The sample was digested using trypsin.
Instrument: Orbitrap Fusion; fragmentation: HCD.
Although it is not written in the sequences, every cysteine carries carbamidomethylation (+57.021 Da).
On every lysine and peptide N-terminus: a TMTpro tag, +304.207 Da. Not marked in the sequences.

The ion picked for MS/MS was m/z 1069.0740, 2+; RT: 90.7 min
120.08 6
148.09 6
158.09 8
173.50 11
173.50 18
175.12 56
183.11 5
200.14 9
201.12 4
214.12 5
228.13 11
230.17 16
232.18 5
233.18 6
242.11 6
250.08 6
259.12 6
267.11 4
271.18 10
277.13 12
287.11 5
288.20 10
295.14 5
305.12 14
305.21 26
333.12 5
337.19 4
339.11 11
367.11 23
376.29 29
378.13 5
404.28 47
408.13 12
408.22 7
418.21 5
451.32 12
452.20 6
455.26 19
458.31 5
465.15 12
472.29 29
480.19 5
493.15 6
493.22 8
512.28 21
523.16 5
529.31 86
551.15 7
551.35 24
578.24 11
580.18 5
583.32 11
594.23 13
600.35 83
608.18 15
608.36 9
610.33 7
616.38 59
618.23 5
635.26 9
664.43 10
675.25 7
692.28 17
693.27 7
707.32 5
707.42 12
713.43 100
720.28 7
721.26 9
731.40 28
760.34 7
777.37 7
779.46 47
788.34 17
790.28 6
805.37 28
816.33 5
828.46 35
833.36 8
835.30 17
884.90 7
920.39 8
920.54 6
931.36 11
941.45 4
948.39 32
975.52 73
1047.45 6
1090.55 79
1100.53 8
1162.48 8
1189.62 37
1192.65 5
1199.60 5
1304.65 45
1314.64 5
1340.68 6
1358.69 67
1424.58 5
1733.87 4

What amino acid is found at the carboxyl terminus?
Arginine [R].

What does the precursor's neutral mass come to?
The m/z less the proton mass (1.00728), all multiplied by 2, is 2136.133 Da.

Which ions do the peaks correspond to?
| m/z | ion |
|---|---|
| 175.12 | y1 +R |
| 288.20 | y2 +L |
| 458.31 | y4 +VA |
| 616.38 | y6 +GT |
| 731.40 | y7 +D |
| 1358.69 | y13 |
| 1733.87 | y16 +FLD |
| 404.28 | b1 +V |
| 551.35 | b2 +F |
| 664.43 | b3 +L |
| 779.46 | b4 +D |
| 158.09 | y1-NH3 |
| 271.18 | y2-NH3 |
| 1340.68 | y13-H2O |
| 376.29 | a1 |
| 120.08 | F immonium |
| 305.21 | intact tag |

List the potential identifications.
VFLDPNTLSDDGTVALR, 0.99

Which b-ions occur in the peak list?
b1, b2, b3 and b4.

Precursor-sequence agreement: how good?
The expected m/z is 1069.0766, making the error -2.5 ppm.